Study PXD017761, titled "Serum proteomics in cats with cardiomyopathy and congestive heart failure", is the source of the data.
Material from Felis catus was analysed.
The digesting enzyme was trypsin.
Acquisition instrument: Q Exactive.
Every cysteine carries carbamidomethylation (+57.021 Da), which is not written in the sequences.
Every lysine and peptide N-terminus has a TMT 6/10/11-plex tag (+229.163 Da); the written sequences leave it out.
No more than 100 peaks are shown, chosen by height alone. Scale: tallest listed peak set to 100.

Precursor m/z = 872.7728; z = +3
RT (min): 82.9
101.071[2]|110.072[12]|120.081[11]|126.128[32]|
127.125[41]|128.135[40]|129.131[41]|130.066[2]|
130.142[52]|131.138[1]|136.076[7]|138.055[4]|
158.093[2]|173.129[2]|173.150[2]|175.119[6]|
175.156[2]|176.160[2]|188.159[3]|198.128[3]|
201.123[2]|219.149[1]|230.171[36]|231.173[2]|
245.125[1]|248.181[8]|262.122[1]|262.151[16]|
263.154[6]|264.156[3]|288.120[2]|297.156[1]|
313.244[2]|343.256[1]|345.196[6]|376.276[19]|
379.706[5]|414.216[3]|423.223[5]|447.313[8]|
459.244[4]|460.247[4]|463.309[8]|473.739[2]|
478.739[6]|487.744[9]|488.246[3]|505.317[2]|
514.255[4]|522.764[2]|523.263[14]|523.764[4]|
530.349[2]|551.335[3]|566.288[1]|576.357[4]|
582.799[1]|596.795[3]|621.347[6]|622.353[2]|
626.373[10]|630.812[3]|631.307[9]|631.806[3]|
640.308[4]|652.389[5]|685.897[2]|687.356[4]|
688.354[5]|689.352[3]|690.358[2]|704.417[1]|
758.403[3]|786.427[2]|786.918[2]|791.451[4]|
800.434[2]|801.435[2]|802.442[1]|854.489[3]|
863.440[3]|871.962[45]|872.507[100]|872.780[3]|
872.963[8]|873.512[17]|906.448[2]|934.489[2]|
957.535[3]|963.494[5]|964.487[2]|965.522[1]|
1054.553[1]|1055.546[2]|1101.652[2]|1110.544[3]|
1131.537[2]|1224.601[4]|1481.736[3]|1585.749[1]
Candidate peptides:
1. N(deam)LYHSEAFSINFGDSQEAK, 0.99
Modifications: deamidation on N1
Formula: C111[13C]8H176N26[15N]2O38
Precursor mass error: +2.1 ppm
Intensity explained: 55%
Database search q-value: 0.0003
From protein: Serpin domain-containing protein (SERPINA4, A0ABI7Y024)
Organism: Felis catus
Order not fixed by the main ion series: L2-Y3, N11-F12, G13-D14
Identified fragments: 101.071 [Imm-Q], 110.072 [Imm-H], 120.081 [Imm-F], 126.128 [reporter], 127.125 [reporter], 128.135 [reporter], 129.131 [reporter], 130.142 [reporter], 131.138 [reporter], 136.076 [Imm-Y], 173.129 [int(SI-CO)], 201.123 [int(SI)], 230.171 [cleaved tag], 231.173 [cleaved tag 13C], 288.120 [int(SEA)], 345.196 [b1], 376.276 [y1], 379.706 [b4++], 414.216 [b5-H2O++], 423.223 [b5++], 447.313 [y2], 473.739 [y7-NH3++], 478.739 [b6-H2O++], 487.744 [b6++], 488.246 [b6++ 13C], 514.255 [b7-H2O++], 523.263 [b7++], 523.764 [b7++ 13C], 576.357 [y3], 596.795 [b8++], 621.347 [b3], 622.353 [b3 13C], 631.307 [b9-H2O++], 631.806 [b9-H2O++ 13C], 640.308 [b9++], 704.417 [y4], 758.403 [b4], 791.451 [y5], 963.494 [y7], 1224.601 [y9]